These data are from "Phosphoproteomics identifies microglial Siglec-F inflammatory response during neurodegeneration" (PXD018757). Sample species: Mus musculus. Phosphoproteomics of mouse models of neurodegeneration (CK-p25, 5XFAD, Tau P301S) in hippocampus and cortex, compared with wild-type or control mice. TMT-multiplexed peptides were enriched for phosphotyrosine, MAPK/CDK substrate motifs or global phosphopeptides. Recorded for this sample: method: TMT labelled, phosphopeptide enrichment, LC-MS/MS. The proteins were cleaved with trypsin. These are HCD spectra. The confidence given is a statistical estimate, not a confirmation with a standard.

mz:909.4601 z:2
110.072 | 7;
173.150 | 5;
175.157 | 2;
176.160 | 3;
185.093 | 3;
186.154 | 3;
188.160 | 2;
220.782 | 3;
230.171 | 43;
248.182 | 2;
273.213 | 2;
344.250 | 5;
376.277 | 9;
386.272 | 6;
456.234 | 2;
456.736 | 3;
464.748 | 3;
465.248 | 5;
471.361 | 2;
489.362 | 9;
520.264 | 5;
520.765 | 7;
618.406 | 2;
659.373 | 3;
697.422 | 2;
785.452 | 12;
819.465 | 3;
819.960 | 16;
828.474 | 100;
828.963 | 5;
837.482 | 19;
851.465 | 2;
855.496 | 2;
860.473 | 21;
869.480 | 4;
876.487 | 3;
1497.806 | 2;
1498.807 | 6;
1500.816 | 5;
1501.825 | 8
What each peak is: {"y(1)": 376.28, "y(2)": 489.36, "y(3)": 618.41, "y(5)": 876.49, "b(1)": 386.27, "b(4)-H3PO4": 697.42, "a(2)": 471.36, "p-H3PO4^2": 860.47, "whole tag": 230.17}
Assignment: (+229.16)-RIS(+79.97)EM(+15.99)EEELK(+229.16)
ID confidence: 99%
Modifications: a TMT 6/10/11-plex tag on the N-terminus, phosphorylation on S3, oxidation on M5 and a TMT 6/10/11-plex tag on K10
Molecular formula: C68[13C]8H131N16[15N]2O28PS
Intensity explained: 28%
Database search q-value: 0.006
Source protein: Protein phosphatase 1 regulatory subunit 12A (Ppp1r12a, Q9DBR7)
Stretches of unproven order: I2-M5